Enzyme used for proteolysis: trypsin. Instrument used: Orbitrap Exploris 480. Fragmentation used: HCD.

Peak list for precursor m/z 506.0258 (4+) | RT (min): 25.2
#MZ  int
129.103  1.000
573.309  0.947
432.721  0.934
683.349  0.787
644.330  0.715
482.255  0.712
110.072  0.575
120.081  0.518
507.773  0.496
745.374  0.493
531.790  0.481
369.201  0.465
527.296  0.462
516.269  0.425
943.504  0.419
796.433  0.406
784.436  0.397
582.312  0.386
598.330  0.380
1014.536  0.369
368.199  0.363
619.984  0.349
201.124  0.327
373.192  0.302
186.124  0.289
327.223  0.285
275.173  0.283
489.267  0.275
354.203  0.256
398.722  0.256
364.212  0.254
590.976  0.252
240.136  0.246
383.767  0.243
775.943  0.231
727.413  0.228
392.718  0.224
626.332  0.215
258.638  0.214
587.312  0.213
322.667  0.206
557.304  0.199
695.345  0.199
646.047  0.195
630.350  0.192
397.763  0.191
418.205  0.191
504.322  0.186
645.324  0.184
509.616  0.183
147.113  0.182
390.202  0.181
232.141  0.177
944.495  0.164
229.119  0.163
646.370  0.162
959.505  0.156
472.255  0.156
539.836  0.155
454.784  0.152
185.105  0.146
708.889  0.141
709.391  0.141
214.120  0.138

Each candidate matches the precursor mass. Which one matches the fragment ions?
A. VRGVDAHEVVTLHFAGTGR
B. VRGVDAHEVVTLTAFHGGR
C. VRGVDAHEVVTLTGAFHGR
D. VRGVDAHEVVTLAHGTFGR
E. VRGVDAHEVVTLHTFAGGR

Answer C: VRGVDAHEVVTLTGAFHGR.

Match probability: 0.99
Peak assignments: [(232.141, "y2"), (369.201, "y3"), (185.105, "y3++"), (516.269, "y4"), (258.638, "y4++"), (587.312, "y5"), (644.330, "y6"), (322.667, "y6++"), (745.374, "y7"), (373.192, "y7++"), (959.505, "y9"), (527.296, "b5"), (598.330, "b6"), (368.199, "b7++"), (432.721, "b8++"), (482.255, "b9++"), (531.790, "b10++"), (582.312, "b11++"), (573.309, "b11-H2O++"), (708.889, "b14-H2O++"), (201.124, "int(VT)"), (229.119, "int(EV)"), (110.072, "Imm-H"), (120.081, "Imm-F"), (709.391, "b14-H2O++ isotope")]